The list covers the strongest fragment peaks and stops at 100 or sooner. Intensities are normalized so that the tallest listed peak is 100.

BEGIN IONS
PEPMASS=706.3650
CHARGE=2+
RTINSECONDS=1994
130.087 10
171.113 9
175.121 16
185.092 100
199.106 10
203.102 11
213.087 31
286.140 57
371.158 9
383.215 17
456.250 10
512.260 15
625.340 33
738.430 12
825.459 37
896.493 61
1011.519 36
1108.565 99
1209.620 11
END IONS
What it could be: {"TTTPDASLLEHAR": "very strong, 99%"}
Formula: C59H98N18O22
Theoretical neutral mass: 1410.7103 Da
Error: +3.6 ppm
Explained intensity: 97%
Order not fixed by the main ion series: H11-A12
Peak annotations:
171.113  internal TP-CO
175.121  y_1
185.092  b_2-H2O
199.106  internal TP
203.102  b_2
213.087  internal PD
286.140  b_3-H2O
371.158  internal PDAS
383.215  y_3
512.260  y_4
625.340  y_5
738.430  y_6
825.459  y_7
896.493  y_8
1011.519  y_9
1108.565  y_10
1209.620  y_11

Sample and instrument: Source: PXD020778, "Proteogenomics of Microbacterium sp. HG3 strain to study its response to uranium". Origin (species): Microbacterium sp. Recorded for this sample: strain: HG3. Protease for the digest: trypsin. Instrument: Q Exactive HF.